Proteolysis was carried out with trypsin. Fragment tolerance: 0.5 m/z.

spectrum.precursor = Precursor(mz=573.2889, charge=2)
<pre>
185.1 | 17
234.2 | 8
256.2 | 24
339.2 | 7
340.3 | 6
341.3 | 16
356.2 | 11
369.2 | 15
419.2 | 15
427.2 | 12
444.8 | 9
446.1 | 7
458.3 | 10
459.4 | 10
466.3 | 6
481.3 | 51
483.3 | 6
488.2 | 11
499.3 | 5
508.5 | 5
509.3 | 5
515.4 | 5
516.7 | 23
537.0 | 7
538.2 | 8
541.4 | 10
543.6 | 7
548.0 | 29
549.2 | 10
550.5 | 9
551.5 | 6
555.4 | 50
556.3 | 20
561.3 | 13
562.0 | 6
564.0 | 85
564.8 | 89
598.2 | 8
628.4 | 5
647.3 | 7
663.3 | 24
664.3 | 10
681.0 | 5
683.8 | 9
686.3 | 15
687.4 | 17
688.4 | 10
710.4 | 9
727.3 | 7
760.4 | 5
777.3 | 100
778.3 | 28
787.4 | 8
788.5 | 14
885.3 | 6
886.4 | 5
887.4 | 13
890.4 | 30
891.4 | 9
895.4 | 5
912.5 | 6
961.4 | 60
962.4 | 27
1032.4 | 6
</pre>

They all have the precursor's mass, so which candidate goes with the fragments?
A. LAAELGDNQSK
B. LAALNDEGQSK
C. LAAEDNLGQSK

Which one? B, LAALNDEGQSK.

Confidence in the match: 90%
What each peak is:
mz,ion
777.3,y7
564.0,p-18^2
961.4,y9
481.3,y9^2
890.4,y8
778.3,y7+i
962.4,y9+i
663.3,y6
256.2,b3
516.7,y10^2
185.1,b2
341.3,a4
419.2,y4
369.2,b4
664.3,y6+i
891.4,y8+i
710.4,b7-17
598.2,b6
234.2,y2
727.3,b7
1032.4,y10
483.3,b5
912.5,b9
466.3,b5-17
760.4,y7-17
895.4,b9-17